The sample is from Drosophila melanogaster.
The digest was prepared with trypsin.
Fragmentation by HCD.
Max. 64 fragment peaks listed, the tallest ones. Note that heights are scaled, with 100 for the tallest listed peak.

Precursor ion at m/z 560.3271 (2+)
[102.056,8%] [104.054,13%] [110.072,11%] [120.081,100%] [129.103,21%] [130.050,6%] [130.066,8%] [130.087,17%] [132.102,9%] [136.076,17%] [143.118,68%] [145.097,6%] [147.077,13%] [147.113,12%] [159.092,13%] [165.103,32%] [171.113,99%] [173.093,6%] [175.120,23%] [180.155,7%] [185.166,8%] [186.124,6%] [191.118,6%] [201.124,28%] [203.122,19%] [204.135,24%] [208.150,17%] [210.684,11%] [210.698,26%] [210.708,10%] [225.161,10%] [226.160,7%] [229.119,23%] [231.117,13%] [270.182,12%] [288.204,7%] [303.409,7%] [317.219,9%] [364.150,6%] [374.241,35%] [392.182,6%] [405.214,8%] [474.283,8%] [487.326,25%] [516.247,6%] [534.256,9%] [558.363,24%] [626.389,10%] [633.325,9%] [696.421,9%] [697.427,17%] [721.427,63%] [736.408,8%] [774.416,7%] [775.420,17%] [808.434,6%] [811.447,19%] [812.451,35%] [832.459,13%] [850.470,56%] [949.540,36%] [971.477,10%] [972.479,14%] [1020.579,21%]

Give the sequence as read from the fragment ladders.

Precursor record: m/z 560.3271 | charge 2+ | neutral mass 1118.640 Da.

y ladder, starting at 19.018 for water plus a proton, read from the C-terminus:
y1 147.113: +128.095 = K
y2 204.135: +57.022 = G
y3 317.219: +113.084 = L/I
y4 374.241: +57.022 = G
y5 487.326: +113.085 = L/I
y6 558.363: +71.037 = A
y7 721.427: +163.064 = Y
y8 850.470: +129.043 = E
y9 949.540: +99.070 = V
y10 1020.579: +71.039 = A
Taking the last y ion from MH+ leaves 99.07 = V

The b ions, taken from the N-terminus, build up from a proton (1.007):
b2 171.113: +170.106 = maybe A + V, or G + L/I; order not shown
b3 270.182: +99.069 = V
b ion 633.325: +363.143 = a gap (residues unknown)

With a calculated mass of 1118.634 Da, VAVEYALGIGK is the matched peptide. These steps cannot tell L from I.

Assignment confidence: secure
Interpreted peaks:
* 147.113 = y1
* 204.135 = y2
* 317.219 = y3
* 374.241 = y4
* 487.326 = y5
* 558.363 = y6
* 721.427 = y7
* 850.470 = y8
* 949.540 = y9
* 1020.579 = y10
* 171.113 = b2
* 270.182 = b3
* 633.325 = b6
* 129.103 = y1-H2O
* 130.087 = y1-NH3
* 186.124 = y2-H2O
* 832.459 = y8-H2O
* 143.118 = a2
* 201.124 = int(VE-CO)
* 229.119 = int(VE)
* 364.150 = int(EYA)
* 392.182 = int(VEY)
* 405.214 = int(YALG)
* 102.056 = Imm-E
* 136.076 = Imm-Y